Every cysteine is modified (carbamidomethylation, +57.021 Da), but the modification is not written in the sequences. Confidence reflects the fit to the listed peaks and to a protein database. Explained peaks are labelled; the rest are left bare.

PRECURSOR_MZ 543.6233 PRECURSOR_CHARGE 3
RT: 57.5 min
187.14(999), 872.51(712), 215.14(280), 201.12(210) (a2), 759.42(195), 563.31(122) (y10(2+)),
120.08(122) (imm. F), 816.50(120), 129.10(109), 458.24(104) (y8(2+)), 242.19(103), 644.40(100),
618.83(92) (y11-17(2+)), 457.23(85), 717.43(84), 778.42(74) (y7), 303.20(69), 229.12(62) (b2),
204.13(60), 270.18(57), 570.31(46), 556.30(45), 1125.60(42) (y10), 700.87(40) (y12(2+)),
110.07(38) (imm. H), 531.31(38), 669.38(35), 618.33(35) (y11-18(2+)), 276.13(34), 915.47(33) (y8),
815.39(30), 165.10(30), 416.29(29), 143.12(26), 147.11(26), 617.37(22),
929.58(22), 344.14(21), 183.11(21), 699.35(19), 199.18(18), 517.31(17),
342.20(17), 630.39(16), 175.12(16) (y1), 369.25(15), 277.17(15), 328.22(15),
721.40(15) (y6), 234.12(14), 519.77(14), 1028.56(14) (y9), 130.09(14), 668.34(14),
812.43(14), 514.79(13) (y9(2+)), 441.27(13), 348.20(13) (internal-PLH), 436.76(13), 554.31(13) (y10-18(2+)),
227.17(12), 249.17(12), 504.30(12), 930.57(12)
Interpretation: DLFQPLHGSALFQR
Estimated confidence: 99%
Could also be: none in contention
Calculated monoisotopic mass: 1627.8471 Da
Error: +0.6 ppm
Matched intensity: 22%
Cleavages seen: 7 of 13
Precursor neutral mass: 1627.848 Da
Order not fixed by the main ion series: D1-L2, F3-Q4, S9-Q13
Likely also present: TILDLDIVGK [z=2] - 147.11: y1, 204.13: y2, 215.14: b2, 303.20: y3, 328.22: b3, 416.29: y4, 531.31: y5, 644.40: y6, 759.42: y7, 872.51: y8

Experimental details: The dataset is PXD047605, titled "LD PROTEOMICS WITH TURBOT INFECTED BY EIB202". In terms of species, the sample is from Scophthalmus maximus. Conditions of this sample: material: liver lipid droplets; time: 48 hours post-injection; treatment: PBS injection (control). The protease used was trypsin. The measurements used Q Exactive HF as the mass spectrometer and HCD for fragmentation.